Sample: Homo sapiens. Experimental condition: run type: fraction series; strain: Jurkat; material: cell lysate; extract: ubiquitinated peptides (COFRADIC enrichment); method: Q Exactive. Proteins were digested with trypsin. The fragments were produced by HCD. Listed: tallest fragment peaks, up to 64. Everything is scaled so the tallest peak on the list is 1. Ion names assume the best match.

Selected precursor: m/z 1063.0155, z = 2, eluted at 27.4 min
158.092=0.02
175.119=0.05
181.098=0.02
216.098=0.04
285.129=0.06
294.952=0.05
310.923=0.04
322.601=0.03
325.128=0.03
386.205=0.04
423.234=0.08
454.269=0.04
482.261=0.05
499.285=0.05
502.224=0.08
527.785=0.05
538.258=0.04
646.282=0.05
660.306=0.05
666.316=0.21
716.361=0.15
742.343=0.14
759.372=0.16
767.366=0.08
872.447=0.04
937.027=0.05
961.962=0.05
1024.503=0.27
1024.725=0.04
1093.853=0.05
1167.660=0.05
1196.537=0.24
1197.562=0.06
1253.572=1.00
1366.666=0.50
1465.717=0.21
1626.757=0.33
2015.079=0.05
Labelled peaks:
- y1-NH3, 158.092
- y1, 175.119
- y3, 423.234
- b5-H2O, 482.261
- y4, 538.258
- b6, 660.306
- y6, 666.316
- b7-NH3, 742.343
- b7, 759.372
- y7, 767.366
- b8, 872.447
- y10, 1024.503
- y12, 1196.537
- y13, 1253.572
- y14, 1366.666
- y15, 1465.717
Assignment: GITN[Deamidated]LC[Carbamidomethyl]VIGGDGSLTGADTFR
Probability: 0.99
Competing matches: none
Chemical formula: C89H145N25O33S; Error: +0.3 ppm; Cleavages seen: 10 of 20; Protein's organism: Homo sapiens; Measured neutral mass: 2124.016 Da; Residues whose order the peaks leave open: G1-C6, G10-D11, G12-L14, G16-A17, T19-F20